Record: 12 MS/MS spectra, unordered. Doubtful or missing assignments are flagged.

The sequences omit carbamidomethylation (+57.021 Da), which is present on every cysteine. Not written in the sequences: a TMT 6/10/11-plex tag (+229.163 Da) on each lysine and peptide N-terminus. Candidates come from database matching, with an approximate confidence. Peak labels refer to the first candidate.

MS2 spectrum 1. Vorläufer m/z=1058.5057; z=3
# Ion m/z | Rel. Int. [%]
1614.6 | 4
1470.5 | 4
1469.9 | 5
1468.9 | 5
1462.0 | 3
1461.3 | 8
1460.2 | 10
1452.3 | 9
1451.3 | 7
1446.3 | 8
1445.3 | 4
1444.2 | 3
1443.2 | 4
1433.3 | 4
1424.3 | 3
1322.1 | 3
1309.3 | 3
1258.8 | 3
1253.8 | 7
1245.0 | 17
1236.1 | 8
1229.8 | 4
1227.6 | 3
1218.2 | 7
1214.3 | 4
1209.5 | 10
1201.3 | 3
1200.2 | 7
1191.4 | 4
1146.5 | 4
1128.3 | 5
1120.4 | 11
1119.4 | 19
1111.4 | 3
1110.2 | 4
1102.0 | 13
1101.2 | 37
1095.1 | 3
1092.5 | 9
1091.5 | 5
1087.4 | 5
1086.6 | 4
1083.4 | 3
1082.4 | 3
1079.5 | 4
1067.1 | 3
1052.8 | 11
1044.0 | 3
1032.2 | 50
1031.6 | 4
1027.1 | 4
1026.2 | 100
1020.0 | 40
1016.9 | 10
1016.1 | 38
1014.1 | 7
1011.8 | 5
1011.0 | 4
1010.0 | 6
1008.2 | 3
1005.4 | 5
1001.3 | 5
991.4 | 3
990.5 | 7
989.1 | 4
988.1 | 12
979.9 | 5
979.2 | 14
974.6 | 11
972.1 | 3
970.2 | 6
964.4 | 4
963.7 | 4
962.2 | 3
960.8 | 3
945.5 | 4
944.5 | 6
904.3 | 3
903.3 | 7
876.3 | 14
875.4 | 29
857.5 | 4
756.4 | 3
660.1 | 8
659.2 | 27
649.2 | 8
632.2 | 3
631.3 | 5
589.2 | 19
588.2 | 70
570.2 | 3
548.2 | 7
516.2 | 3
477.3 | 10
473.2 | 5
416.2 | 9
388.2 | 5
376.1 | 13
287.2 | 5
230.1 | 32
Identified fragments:
mz,ion
376.1,y1
477.3,y2
548.2,y3
649.2,y4
875.4,y6
1092.5,y18++
287.2,b1
416.2,b2
473.2,b3
588.2,b4
659.2,b5
903.3,b7
990.5,b8
1119.4,b9
974.6,b17++
857.5,y6-H2O
944.5,y7-H3PO4
1031.6,y8-H3PO4
516.2,y8-H3PO4++
1245.0,y22-H3PO4++
570.2,b4-H2O
1101.2,b20-H3PO4++
388.2,a2
979.2,y16++ or y17-H3PO4++
1209.5,y20++ or y9-NH3
1026.2,parent-H3PO4+++
589.2,b4 13C
660.1,b5 13C
876.3,y6 13C
904.3,b7 13C
945.5,y7-H3PO4 13C
991.4,b8 13C
1120.4,b9 13C
Possible identities: {"GEGDAPFSEPGTTSTQRPSS[Phospho]PETATK": "favoured", "GEGDAPFSEPGTTSTQRPS[Phospho]SPETATK": "outside chance", "GEGDAPFSEPGTTS[Phospho]TQRPSSPETATK": "outside chance"}

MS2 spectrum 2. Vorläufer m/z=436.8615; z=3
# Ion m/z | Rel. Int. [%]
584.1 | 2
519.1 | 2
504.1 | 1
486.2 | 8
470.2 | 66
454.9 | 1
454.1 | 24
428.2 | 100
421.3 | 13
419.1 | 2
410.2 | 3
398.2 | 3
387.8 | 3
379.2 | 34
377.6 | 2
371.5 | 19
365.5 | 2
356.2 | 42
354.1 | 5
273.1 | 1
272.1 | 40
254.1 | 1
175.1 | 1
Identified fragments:
mz,ion
272.1,y2
428.2,y6++
454.1,b2
354.1,b4++
421.3,y3-H2O
504.1,y4-H3PO4
584.1,y4-H2O
371.5,y5-NH3++
356.2,b2-H3PO4
470.2,b6-H3PO4++
379.2,y6-H3PO4++ or y5++
454.9,b2 13C
Possible identities: {"GS[Phospho]PRYS[Phospho]PR": "secure"}

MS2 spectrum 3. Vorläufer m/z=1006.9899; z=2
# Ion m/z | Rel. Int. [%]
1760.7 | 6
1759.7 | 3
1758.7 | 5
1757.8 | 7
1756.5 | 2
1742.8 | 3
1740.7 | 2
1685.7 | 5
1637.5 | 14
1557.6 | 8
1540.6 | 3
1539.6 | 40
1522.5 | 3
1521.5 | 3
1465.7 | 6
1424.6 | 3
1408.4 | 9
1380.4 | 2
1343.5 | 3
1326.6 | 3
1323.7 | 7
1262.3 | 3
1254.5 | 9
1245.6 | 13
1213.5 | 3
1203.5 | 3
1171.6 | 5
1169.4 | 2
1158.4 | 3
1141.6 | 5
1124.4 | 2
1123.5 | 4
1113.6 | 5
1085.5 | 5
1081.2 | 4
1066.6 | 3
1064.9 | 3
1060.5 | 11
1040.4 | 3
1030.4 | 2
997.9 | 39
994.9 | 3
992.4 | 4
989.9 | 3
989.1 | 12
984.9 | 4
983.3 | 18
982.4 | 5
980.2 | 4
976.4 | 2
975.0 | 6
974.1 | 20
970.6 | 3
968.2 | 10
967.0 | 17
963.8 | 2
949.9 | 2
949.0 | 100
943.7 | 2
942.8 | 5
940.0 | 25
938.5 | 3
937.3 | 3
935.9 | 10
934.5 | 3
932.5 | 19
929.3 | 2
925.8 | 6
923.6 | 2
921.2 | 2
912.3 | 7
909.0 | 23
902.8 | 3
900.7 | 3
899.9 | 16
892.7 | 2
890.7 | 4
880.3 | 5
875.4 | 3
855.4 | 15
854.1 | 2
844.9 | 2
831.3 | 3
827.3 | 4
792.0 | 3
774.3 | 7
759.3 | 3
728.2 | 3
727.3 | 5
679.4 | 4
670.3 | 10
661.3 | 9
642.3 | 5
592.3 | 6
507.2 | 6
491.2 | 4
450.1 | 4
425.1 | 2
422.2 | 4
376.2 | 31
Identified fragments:
mz,ion
376.2,y1
491.2,y2
592.3,y3
759.3,y4
1030.4,y7
1158.4,y9
1343.5,y11
450.1,b2
507.2,b3
670.3,b4
727.3,b5
855.4,b6
912.3,b7
983.3,b8
1040.4,b9
1254.5,b11
1522.5,b13
1637.5,b14
661.3,y4-H3PO4
774.3,y5-H3PO4
875.4,y6-H3PO4
932.5,y7-H3PO4
1060.5,y9-H3PO4
1245.6,y11-H3PO4
1326.6,y11-NH3
1408.4,y12-H3PO4
1465.7,y13-H3PO4
1123.5,b10-H2O
1323.7,b12-H3PO4
1424.6,b13-H3PO4
1539.6,b14-H3PO4
422.2,a2
642.3,a4
827.3,a6
997.9,parent-H2O++
728.2,b5 13C
1540.6,b14-H3PO4 13C
Possible identities: {"GYGYGQGAGTLS[Phospho]TDK": "secure"}

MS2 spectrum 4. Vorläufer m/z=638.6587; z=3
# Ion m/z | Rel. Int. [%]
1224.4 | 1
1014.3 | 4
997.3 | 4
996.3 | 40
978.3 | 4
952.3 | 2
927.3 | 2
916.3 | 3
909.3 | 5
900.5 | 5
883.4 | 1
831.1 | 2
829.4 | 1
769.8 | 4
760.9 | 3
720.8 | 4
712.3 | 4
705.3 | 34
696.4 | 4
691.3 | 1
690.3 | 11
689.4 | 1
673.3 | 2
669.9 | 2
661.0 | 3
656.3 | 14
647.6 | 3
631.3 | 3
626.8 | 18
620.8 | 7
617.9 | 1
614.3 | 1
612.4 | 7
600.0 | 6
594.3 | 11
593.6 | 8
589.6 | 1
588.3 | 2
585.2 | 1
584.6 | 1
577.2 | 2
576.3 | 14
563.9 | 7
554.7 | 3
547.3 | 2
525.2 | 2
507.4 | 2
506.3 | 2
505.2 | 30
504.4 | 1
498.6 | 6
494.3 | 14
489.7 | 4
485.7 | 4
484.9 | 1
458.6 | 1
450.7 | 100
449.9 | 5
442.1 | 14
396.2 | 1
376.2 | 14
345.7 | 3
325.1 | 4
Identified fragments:
mz,ion
376.2,y1
505.2,y2
576.3,y3
690.3,y4
345.7,y4++
900.5,y6
450.7,y6++
494.3,y7++
593.6,y9++
927.3,b7
1014.3,b8
705.3,b12++
769.8,b13++
631.3,b5-H3PO4
829.4,b7-H3PO4
916.3,b8-H3PO4
996.3,b8-H2O
563.9,b10-H3PO4++
620.8,b11-H3PO4++
696.4,b12-H2O++
720.8,b13-H3PO4++
760.9,b13-H2O++
656.3,b12-H3PO4++ or y11-H2O++
506.3,y2 13C
577.2,y3 13C
691.3,y4 13C
997.3,b8-H2O 13C
Possible identities: {"SS[Phospho]TGSPTSPLNAEK": "uncertain", "S[Phospho]STGSPTSPLNAEK": "outside chance", "SST[Phospho]GSPTSPLNAEK": "outside chance", "SSTGS[Phospho]PTSPLNAEK": "outside chance"}

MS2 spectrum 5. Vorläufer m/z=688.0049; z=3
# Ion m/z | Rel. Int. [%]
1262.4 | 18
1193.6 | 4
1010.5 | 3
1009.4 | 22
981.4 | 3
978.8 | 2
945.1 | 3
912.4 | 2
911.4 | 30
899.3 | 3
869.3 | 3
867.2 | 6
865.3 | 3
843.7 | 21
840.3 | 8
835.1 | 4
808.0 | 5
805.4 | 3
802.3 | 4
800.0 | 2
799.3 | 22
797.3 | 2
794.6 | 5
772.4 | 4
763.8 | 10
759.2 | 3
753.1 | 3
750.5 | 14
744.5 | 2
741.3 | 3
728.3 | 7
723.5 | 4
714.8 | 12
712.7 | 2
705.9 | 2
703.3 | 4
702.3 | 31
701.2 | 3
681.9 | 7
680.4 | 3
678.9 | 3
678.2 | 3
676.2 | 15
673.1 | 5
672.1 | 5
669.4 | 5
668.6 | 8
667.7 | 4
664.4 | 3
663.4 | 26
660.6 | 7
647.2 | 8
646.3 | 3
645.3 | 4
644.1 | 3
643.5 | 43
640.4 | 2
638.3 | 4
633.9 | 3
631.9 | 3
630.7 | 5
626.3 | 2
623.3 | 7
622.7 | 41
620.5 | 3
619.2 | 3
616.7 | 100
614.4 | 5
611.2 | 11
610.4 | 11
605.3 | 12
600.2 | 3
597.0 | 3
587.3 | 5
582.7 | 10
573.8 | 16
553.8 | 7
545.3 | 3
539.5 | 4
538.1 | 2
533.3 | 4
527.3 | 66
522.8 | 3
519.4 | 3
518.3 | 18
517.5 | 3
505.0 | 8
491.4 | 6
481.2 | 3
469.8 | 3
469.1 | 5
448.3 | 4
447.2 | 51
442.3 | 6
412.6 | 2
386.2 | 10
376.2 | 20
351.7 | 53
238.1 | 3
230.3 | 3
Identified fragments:
mz,ion
376.2,y1
447.2,y2
518.3,y3
605.3,y4
702.3,y5
351.7,y5++
869.3,y6
527.3,y8++
667.7,y10++
442.3,b2
614.4,b4
728.3,b5
1009.4,b7
1193.6,b9
843.7,b14++
587.3,y4-H2O
386.2,y6-H3PO4++
797.3,b6-H3PO4
911.4,b7-H3PO4
1262.4,b10-H3PO4
763.8,b12-H2O++
799.3,b13-H2O++
448.3,y2 13C
519.4,y3 13C
703.3,y5 13C
912.4,b7-H3PO4 13C
1010.5,b7 13C
Possible identities: {"VLTANS[Phospho]NPSS[Phospho]PSAAK": "probable"}

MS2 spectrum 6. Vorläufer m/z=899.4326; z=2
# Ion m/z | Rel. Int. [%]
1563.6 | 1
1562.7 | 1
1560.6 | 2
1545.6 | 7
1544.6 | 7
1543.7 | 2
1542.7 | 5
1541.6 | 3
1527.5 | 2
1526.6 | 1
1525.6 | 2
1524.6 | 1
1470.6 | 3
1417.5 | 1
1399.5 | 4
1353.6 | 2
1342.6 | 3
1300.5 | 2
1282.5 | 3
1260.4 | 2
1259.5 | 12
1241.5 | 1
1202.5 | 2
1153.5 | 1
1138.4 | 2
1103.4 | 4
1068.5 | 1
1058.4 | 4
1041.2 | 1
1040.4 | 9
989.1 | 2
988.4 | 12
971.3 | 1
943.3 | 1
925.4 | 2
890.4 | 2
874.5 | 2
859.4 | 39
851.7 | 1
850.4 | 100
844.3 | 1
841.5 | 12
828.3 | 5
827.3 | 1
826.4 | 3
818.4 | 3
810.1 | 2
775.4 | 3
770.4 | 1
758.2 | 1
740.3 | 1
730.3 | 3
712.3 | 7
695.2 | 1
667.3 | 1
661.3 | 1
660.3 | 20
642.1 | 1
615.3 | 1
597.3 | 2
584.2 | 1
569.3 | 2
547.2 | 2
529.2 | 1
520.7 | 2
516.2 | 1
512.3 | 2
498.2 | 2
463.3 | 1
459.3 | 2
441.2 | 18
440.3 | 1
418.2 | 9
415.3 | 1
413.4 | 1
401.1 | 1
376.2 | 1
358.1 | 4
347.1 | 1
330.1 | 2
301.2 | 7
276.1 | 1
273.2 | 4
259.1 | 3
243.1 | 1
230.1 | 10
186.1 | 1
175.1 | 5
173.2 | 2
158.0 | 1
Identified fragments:
mz,ion
175.1,y1
418.2,y4
660.3,y6
775.4,y7
988.4,y9
1103.4,y10
1259.5,y12
301.2,b1
358.1,b2
259.1,y2-NH3
1342.6,y13-H3PO4
1399.5,y14-H3PO4
441.2,b3-H3PO4
498.2,b4-H3PO4
597.3,b5-H3PO4
712.3,b6-H3PO4
826.4,b7-H3PO4
925.4,b8-H3PO4
1040.4,b9-H3PO4
1153.5,b10-H3PO4
1282.5,b11-H3PO4
1353.6,b12-H3PO4
273.2,a1
850.4,parent-H3PO4++
890.4,parent-H2O++
661.3,y6 13C
827.3,b7-H3PO4 13C
1041.2,b9-H3PO4 13C
1260.4,y12 13C
Possible identities: {"AGT[Phospho]GVDNVDLEAATR": "secure"}

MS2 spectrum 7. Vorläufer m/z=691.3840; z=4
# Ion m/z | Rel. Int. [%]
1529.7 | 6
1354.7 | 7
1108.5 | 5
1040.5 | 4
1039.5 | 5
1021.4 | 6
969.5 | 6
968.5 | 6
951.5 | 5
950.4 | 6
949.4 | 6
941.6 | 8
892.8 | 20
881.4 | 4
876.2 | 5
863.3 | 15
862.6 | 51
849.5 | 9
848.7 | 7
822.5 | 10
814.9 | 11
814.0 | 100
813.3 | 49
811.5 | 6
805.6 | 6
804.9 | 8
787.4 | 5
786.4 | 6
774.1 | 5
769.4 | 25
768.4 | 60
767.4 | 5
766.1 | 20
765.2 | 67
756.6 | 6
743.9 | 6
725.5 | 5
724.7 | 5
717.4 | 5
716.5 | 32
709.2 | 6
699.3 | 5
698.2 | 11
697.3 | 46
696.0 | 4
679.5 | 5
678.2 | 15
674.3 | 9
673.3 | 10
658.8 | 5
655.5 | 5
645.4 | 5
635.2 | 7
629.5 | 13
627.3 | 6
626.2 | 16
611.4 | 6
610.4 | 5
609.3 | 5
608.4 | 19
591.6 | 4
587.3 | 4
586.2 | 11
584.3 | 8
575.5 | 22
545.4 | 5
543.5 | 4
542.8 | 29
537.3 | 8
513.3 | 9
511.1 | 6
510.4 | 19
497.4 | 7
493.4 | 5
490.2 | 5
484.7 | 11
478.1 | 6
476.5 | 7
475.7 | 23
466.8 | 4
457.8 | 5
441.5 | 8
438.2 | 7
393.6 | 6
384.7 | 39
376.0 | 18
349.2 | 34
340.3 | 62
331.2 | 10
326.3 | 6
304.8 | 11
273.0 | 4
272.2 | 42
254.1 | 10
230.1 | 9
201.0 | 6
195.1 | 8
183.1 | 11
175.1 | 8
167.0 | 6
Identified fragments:
mz,ion
175.1,y1
272.2,y2
635.2,y5
1529.7,y14
814.0,y15++
862.6,y16++
575.5,y16+++
941.6,y18++
331.2,b1
626.2,b4
697.3,b5
349.2,b5++
768.4,b6
384.7,b6++
881.4,b7
968.5,b8
1039.5,b9
822.5,b15++
254.1,y2-H2O
537.3,y5-H3PO4
1108.5,y11-H3PO4
611.4,y12-H3PO4++
804.9,y15-H2O++
892.8,y18-H3PO4++
608.4,b4-H2O
950.4,b8-H2O
497.4,a3
716.5,y14-H3PO4++ or y13++
765.2,y14++ or y15-H3PO4++
609.3,b4-H2O 13C
627.3,b4 13C
698.2,b5 13C
769.4,b6 13C
951.5,b8-H2O 13C
Possible identities: {"TPPTAALSAPPPLISTLGGRPVS[Phospho]PR": "secure"}

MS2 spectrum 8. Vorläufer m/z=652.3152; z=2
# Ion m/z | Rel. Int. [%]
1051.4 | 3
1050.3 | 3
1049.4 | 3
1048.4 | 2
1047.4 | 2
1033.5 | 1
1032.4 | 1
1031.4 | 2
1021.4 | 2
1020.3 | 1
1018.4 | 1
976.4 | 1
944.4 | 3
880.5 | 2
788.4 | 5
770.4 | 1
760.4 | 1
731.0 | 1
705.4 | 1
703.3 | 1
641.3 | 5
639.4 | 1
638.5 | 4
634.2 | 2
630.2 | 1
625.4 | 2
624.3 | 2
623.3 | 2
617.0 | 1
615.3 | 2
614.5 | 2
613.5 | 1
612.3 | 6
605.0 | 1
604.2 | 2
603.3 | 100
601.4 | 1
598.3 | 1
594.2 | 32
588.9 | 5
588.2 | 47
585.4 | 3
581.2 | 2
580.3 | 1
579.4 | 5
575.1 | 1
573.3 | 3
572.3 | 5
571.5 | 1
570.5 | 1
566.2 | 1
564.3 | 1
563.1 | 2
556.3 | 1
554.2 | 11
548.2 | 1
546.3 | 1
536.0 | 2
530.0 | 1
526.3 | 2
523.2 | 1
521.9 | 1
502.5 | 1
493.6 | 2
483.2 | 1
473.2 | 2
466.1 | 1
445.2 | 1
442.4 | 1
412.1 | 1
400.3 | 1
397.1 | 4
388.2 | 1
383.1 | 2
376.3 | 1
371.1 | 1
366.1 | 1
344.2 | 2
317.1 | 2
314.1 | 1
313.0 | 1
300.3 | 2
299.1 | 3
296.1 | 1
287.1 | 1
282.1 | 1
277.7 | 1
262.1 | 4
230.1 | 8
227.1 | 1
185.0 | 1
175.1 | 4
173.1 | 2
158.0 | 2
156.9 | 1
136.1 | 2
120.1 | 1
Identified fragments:
mz,ion
175.1,y1
262.1,y2
344.2,b2
554.2,b4
641.3,b5
788.4,b6
383.1,y7-H3PO4++
624.3,b5-NH3
944.4,b8-H3PO4
1031.4,b9-H3PO4
526.3,a4
603.3,parent-H3PO4++
1032.4,b9-H3PO4 13C
Possible identities: {"GGPISFSS[Phospho]SR": "favoured", "GGPISFS[Phospho]SSR": "outside chance"}

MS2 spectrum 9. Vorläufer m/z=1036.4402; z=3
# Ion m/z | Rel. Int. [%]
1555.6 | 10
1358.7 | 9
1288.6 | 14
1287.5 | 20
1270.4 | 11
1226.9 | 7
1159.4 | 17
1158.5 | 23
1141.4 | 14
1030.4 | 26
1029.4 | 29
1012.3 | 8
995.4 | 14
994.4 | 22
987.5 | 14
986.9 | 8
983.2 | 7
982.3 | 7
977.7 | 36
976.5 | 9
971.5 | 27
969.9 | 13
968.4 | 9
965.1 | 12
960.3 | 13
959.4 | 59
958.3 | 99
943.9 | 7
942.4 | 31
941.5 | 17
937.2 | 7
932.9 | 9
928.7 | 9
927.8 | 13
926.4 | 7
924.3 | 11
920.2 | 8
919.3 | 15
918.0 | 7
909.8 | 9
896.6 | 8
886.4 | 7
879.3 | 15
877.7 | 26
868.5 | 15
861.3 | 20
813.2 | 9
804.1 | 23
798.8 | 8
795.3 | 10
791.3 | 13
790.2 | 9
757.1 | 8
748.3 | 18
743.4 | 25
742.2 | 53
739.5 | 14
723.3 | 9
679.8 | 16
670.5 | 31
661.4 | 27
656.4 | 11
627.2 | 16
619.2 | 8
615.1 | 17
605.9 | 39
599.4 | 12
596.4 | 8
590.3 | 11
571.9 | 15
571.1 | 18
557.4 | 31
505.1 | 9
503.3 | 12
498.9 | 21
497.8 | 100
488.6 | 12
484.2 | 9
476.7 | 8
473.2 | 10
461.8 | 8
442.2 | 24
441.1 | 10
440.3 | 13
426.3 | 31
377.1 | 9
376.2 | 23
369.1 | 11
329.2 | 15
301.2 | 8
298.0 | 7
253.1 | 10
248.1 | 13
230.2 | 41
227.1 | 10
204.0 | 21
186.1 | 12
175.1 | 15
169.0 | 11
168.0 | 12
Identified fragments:
mz,ion
175.1,y1
503.3,y5
590.3,y6
661.4,y7
790.2,y8
861.3,y9
958.3,y10
1029.4,y11
1158.5,y12
1287.5,y13
329.2,b1
442.2,b2
627.2,b4
742.2,b5
879.3,b6
440.3,b6++
994.4,b7
497.8,b7++
1141.4,b8
1012.3,y11-NH3
605.9,b9-H3PO4++
670.5,b10-H3PO4++
926.4,b14-H3PO4++
301.2,a1
743.4,b5 13C
959.4,y10 13C
995.4,b7 13C
1288.6,y13 13C
Possible identities: {"VIGQDHDFS[Phospho]ESS[Phospho]EEEAPAEASSGALR": "uncertain", "VIGQDHDFS[Phospho]ES[Phospho]SEEEAPAEASSGALR": "outside chance", "VIGQDHDFSES[Phospho]S[Phospho]EEEAPAEASSGALR": "outside chance"}

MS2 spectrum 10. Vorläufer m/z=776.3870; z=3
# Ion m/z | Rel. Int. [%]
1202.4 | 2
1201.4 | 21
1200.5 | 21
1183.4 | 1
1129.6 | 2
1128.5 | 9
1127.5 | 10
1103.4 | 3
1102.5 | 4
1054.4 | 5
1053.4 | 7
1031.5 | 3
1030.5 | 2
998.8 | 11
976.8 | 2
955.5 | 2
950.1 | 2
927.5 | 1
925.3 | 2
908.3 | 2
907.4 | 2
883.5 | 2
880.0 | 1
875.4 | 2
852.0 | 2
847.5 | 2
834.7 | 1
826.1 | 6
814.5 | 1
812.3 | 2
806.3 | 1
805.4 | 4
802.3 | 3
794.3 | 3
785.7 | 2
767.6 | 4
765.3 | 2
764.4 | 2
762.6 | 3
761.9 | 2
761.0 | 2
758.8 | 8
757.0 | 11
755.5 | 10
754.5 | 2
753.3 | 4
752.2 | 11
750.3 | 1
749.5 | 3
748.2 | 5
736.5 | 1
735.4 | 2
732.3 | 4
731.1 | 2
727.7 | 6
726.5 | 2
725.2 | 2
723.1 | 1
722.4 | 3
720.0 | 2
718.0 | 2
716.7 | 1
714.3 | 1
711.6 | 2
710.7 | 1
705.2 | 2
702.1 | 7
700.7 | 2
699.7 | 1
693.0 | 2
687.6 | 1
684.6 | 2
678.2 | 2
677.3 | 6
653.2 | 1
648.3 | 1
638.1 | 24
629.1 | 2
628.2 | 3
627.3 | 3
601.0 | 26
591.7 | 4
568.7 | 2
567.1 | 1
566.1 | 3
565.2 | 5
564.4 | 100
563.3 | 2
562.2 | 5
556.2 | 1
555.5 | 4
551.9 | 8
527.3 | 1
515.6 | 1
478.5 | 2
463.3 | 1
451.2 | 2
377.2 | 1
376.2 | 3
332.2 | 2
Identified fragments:
mz,ion
376.2,y1
562.2,y2
677.3,y3
805.4,y4
1030.5,y6
1127.5,y7
564.4,y7++
638.1,y8++
758.8,y10++
812.3,b5
1053.4,b7
1200.5,b8
601.0,b8++
761.9,b11++
627.3,b4-H3PO4
794.3,b5-H2O
907.4,b6-H2O
955.5,b7-H3PO4
1102.5,b8-H3PO4
563.3,y2 13C
678.2,y3 13C
806.3,y4 13C
908.3,b6-H2O 13C
1054.4,b7 13C
1103.4,b8-H3PO4 13C
Possible identities: {"S[Phospho]QSLSLQM[Oxidation]PPQQDWK": "uncertain", "SQS[Phospho]LSLQM[Oxidation]PPQQDWK": "uncertain"}

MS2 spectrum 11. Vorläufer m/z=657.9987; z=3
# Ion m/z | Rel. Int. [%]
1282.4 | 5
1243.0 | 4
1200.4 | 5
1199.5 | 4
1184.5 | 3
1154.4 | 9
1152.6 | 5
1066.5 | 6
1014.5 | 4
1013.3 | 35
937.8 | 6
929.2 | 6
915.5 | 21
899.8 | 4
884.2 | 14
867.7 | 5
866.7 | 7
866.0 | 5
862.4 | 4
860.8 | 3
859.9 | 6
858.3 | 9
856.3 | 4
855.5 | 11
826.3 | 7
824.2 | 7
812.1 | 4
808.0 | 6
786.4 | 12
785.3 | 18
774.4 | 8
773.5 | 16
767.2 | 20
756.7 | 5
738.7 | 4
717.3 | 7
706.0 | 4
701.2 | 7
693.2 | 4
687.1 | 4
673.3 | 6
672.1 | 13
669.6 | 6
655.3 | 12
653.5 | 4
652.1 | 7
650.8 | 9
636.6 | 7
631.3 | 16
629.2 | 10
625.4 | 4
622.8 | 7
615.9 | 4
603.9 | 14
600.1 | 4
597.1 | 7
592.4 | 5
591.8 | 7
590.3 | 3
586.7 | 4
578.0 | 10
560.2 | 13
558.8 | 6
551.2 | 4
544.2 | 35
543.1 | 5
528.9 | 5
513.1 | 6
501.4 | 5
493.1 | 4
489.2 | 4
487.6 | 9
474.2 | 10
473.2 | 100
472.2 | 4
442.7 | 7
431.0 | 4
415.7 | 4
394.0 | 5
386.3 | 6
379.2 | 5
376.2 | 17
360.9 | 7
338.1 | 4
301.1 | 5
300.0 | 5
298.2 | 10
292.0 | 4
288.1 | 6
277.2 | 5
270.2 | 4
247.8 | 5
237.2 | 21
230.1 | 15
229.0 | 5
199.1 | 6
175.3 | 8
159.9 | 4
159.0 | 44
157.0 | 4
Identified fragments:
mz,ion
376.2,y1
473.2,y2
237.2,y2++
544.2,y3
672.1,y4
773.5,y5
785.3,b5
884.2,b6
1013.3,b7
1199.5,b8
650.8,b9++
655.3,y4-NH3
767.2,b5-H2O
915.5,b7-H3PO4
159.0,immonium W
474.2,y2 13C
774.4,y5 13C
786.4,b5 13C
Possible identities: {"DSS[Phospho]SVVEWTQAPK": "uncertain", "DSSS[Phospho]VVEWTQAPK": "outside chance", "DS[Phospho]SSVVEWTQAPK": "outside chance"}

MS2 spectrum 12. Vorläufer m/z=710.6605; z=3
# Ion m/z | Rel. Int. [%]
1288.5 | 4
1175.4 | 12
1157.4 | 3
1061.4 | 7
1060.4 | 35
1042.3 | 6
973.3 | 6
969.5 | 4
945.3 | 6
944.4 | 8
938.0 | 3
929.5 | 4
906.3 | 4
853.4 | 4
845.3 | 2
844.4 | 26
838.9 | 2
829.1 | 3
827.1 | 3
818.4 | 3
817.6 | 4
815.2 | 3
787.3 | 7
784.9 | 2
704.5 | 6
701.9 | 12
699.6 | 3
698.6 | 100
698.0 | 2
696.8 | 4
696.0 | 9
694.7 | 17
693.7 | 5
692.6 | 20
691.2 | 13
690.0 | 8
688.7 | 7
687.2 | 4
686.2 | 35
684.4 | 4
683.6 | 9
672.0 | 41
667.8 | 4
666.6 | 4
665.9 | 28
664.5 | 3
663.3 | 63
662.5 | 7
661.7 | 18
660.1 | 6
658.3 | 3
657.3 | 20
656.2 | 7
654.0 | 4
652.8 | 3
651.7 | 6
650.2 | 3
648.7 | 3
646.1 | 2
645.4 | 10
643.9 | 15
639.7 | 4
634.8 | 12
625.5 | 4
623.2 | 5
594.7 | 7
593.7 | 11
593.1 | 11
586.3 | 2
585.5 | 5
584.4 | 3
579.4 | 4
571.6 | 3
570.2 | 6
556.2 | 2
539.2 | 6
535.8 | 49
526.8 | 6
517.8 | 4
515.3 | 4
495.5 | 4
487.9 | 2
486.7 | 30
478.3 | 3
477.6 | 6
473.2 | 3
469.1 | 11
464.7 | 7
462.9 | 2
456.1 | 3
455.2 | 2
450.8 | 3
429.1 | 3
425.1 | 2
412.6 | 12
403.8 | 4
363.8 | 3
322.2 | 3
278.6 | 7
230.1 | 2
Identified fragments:
mz,ion
425.1,y3
539.2,y4
686.2,y5
844.4,y7
973.3,y8
1060.4,y9
1175.4,y10
1288.5,y11
535.8,b7++
643.9,b9++
672.0,b10++
556.2,b3-H3PO4
278.6,b3-H3PO4++
322.2,b4-H3PO4++
486.7,b7-H3PO4++
634.8,b9-H2O++
623.2,b10-H3PO4++
663.3,b10-H2O++
929.5,b15-H3PO4++
469.1,b2-H2O or b6-H2O++
687.2,y5 13C
845.3,y7 13C
1061.4,y9 13C
Possible identities: {"RTS[Phospho]STLDSEGTFNSYR": "uncertain", "RT[Phospho]SSTLDSEGTFNSYR": "outside chance", "RTSS[Phospho]TLDSEGTFNSYR": "outside chance"}

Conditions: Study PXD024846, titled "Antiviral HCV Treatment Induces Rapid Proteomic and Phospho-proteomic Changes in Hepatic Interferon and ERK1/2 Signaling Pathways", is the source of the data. The sample derives from Homo sapiens. The data come from Orbitrap Fusion. Fragment tolerance: 0.5 m/z.